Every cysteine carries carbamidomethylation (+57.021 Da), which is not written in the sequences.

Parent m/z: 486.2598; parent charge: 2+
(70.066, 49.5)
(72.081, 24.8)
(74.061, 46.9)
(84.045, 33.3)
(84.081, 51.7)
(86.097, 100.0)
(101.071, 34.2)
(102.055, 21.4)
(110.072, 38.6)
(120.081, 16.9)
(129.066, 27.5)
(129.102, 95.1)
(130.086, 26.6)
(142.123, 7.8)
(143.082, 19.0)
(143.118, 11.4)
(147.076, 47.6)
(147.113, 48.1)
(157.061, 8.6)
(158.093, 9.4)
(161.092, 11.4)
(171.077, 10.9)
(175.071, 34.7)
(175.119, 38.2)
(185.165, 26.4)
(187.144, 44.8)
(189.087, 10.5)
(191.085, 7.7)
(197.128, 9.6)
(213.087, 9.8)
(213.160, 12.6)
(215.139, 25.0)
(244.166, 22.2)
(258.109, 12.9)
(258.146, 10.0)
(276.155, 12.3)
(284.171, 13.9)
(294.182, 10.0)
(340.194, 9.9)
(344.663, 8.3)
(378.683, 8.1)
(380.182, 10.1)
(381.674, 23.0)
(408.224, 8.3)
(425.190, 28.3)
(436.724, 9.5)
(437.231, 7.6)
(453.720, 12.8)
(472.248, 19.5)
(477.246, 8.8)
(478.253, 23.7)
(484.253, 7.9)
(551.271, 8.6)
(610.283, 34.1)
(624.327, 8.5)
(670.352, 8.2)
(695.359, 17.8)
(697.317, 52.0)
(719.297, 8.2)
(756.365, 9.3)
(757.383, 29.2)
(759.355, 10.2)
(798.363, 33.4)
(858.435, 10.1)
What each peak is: 147.11 is y1, 284.17 is y2, 484.25 is y4, 670.35 is y6, 757.38 is y7, 858.44 is y8, 215.14 is b2, 129.10 is y1-H2O, 130.09 is y1-NH3, 197.13 is b2-H2O, 187.14 is a2, 258.15 is SVA internal, 72.08 is imm V, 74.06 is imm T, 84.05 is imm E-H2O, 84.08 is imm K-NH3, 86.10 is imm L/I, 102.06 is imm E, 110.07 is imm H
Sequences that fit:
#1 LTSSVAEHK - 99%
Modified residues: none; Explained intensity: 44%; Cleavages seen: 6 of 8; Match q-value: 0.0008; Precursor neutral mass: 970.505 Da; Residues the ladder does not order: S4-V5, A6-E7

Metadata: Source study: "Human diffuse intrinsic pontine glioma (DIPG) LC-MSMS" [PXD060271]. The biological source of the sample is Homo sapiens. The digestion used trypsin. Acquisition details: instrument Q Exactive HF, fragmentation HCD.